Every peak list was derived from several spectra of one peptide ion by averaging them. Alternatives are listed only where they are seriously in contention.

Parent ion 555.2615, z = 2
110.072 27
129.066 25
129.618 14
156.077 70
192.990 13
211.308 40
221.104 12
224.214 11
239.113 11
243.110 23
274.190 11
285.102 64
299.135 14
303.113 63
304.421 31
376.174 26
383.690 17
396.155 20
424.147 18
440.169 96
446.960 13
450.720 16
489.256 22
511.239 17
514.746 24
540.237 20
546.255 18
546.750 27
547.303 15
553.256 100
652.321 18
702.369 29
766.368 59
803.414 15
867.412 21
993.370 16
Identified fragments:
- y1+, 156.08
- y2+, 303.11
- y3+, 440.17
- y4+, 553.26
- y5+, 652.32
- y6+, 766.37
- y6++, 383.69
- y7+, 867.41
- b2+, 129.07
- b3+, 243.11
- y2-CH4SO+, 239.11
- y2-H2O+, 285.10
- y3-CH4SO+, 376.17
- y4-CH4SO+, 489.26
- y6-CH4SO+, 702.37
- y7-CH4SO+, 803.41
- y9-NH3++, 511.24
- b6-NH3+, 540.24
- p-H2O++, 546.26
- p-NH3++, 546.75
- immonium H, 110.07
What it could be:
#1 AGNTNVIHM(+15.99)H | 99%
Modifications: oxidation on M9; Chemical formula: C45H72N16O15S; Calculated monoisotopic mass: 1108.5084 Da; Explained intensity: 74%; From protein: NAD-dependent protein deacylase (cobB, P75960); Species: Escherichia coli

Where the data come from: The origin of the sample is Escherichia coli. The fragments were produced by HCD.